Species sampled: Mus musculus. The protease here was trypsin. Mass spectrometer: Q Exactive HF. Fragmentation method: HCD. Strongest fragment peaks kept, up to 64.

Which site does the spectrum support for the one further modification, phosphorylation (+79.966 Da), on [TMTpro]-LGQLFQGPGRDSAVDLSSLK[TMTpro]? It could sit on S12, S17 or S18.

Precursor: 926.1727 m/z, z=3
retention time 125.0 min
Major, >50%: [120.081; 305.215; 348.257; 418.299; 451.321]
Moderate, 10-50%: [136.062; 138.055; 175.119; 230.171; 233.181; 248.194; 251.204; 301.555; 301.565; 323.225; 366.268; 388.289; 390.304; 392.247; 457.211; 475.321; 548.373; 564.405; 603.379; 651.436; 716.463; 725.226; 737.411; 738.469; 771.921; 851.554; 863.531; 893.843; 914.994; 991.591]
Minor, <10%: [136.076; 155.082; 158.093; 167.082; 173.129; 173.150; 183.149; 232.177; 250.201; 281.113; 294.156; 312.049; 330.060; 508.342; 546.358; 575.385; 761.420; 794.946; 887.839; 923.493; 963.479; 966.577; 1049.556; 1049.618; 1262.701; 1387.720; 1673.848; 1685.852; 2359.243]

S12 is the modified position, so the peptide reads [TMTpro]-LGQLFQGPGRDS[Phospho]AVDLSSLK[TMTpro]. y4 at 738.469, y5 at 851.554 and b15 2+ at 963.479 can be matched with the modification on S12, but not with it on S17. For y3 at 651.436, y4 at 738.469 and y5 at 851.554, S12 gives a match and placement on S18 gives none.

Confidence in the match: very high
Annotated peaks:
120.081,imm(F)
305.215,tag ion
390.304,a1
418.299,b1
451.321,y1
475.321,b2
564.405,y2
575.385,a3
603.379,b3
651.436,y3
716.463,b4
737.411,b11 2+
738.469,y4
771.921,b12-H3PO4 2+
851.554,y5
863.531,b5
963.479,b15 2+
966.577,y6
991.591,b6